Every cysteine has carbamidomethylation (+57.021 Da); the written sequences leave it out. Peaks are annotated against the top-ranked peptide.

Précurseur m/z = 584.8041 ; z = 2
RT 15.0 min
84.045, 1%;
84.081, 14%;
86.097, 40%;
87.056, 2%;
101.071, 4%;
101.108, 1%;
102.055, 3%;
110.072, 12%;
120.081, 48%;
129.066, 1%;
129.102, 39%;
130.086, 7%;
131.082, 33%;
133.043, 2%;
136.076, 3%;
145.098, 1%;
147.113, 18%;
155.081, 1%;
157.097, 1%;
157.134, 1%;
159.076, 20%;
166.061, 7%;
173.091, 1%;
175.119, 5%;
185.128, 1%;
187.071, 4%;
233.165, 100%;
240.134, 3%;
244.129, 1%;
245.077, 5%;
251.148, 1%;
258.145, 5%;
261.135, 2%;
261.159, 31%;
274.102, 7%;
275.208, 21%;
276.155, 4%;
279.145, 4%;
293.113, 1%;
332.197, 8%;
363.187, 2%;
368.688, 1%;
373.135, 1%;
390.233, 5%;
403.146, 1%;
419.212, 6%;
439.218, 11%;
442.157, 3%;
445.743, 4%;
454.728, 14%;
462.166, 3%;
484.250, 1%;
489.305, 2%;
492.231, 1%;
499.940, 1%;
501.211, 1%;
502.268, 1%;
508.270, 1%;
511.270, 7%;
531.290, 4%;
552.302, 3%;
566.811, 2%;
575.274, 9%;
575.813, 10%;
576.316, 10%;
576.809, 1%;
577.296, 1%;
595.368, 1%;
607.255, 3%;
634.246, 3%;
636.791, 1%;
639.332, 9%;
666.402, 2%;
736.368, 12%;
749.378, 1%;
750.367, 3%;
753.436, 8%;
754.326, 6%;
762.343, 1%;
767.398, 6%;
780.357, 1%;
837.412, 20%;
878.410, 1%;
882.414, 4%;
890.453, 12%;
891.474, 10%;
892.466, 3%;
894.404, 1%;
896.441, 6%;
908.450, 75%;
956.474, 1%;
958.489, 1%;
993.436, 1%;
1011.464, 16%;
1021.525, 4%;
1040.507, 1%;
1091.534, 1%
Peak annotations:
ion	m/z
immonium K-17	84.081
immonium L/I	86.097
immonium K	101.108
immonium F	120.081
y1-18	129.102
y1-17	130.086
immonium C(cam)	133.043
int(AT-28)	145.098
y1	147.113
int(AT-18)	155.081
int(IA-28)	157.134
int(AT)	173.091
int(IA)	185.128
a2	233.165
int(DK)	244.129
b2	261.159
y2	275.208
b3	332.197
y6^2	368.688
y3	390.233
y7^2	419.212
y8^2	454.728
int(CSVD)	462.166
y4	489.305
y9-18^2	502.268
y9^2	511.270
y6	736.368
y7	837.412
b8	894.404
y8	908.450
y9	1021.525
Match: FIATCSVDKK [very high, 99%]
Mods: only the fixed ones
Calculated monoisotopic mass: 1167.5958 Da
Precursor error: -1.8 ppm
Cleavages seen: 8 of 9
Protein match: Apoptotic protease-activating factor 1 (APAF1, O14727)
Location: 671-680
Organism: Homo sapiens

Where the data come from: In terms of species, the sample is from Homo sapiens. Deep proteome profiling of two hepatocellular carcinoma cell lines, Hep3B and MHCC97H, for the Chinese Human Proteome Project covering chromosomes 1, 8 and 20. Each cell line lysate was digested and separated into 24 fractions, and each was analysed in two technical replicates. The sample: run type: fraction series; strain: MHCC97H; material: cells; health: hepatocellular carcinoma; method: Q Exactive, data-dependent LC-MS/MS; fraction: fraction 7. MS/MS fragmentation: HCD.